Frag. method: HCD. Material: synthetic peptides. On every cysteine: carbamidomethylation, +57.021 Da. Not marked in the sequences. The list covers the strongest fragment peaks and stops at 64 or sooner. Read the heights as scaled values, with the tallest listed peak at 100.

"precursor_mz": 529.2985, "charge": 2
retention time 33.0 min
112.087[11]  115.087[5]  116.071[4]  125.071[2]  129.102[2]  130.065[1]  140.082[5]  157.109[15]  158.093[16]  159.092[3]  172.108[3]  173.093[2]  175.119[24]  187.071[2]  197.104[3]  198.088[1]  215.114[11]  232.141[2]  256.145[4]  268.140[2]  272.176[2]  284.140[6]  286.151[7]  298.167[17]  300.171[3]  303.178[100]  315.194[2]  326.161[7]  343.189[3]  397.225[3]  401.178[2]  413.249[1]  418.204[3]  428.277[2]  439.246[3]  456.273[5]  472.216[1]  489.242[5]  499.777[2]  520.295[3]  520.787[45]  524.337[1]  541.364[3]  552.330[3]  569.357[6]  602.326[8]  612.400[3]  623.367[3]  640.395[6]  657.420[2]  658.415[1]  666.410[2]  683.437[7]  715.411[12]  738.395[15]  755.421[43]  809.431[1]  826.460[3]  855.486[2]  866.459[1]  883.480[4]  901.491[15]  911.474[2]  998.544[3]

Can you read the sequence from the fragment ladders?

Precursor at m/z 529.2985 and 2+, hence neutral mass 1056.582 Da.

From a start of water plus a proton (19.018), the y ions read from the C-terminal end:
y1 175.119: +156.101 = R
y2 232.141: +57.022 = G
y3 303.178: +71.037 = A
y4 418.204: +115.026 = D
y5 489.242: +71.038 = A
y6 602.326: +113.084 = L/I
y7 715.411: +113.085 = L/I
y8 901.491: +186.080 = W
Delta (MH+ - last y): 156.10 = R

b ladder from the N-terminus, baseline proton = 1.007:
b2 343.189: +342.182 = possibly R + W
b3 456.273: +113.084 = L/I
b4 569.357: +113.084 = L/I
b5 640.395: +71.038 = A
b6 755.421: +115.026 = D
b7 826.460: +71.039 = A
b8 883.480: +57.020 = G
Remaining mass between the last b ion and MH+ - H2O: 156.10 = R

The peptide RWLLADAGR is the match, with a theoretical mass of 1056.583 Da. Telling L from I takes more than these masses.

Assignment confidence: 99%
Peak annotations:
  112.09 Imm-R-NH3
  157.11 y1-H2O
  158.09 y1-NH3
  159.09 Imm-W
  175.12 y1
  187.07 AD internal
  215.11 y2-NH3
  232.14 y2
  272.18 WL-CO internal
  286.15 y3-NH3
  300.17 WL internal
  303.18 y3
  315.19 a2
  326.16 b2-NH3
  343.19 b2
  401.18 y4-NH3
  418.20 y4
  428.28 a3
  439.25 b3-NH3
  456.27 b3
  472.22 y5-NH3
  489.24 y5
  520.30 precursor-H2O++
  520.79 precursor-NH3++
  541.36 a4
  552.33 b4-NH3
  569.36 b4
  602.33 y6
  612.40 a5
  623.37 b5-NH3
  640.40 b5
  715.41 y7
  738.40 b6-NH3
  755.42 b6
  809.43 b7-NH3
  826.46 b7
  855.49 a8
  866.46 b8-NH3
  883.48 b8
  901.49 y8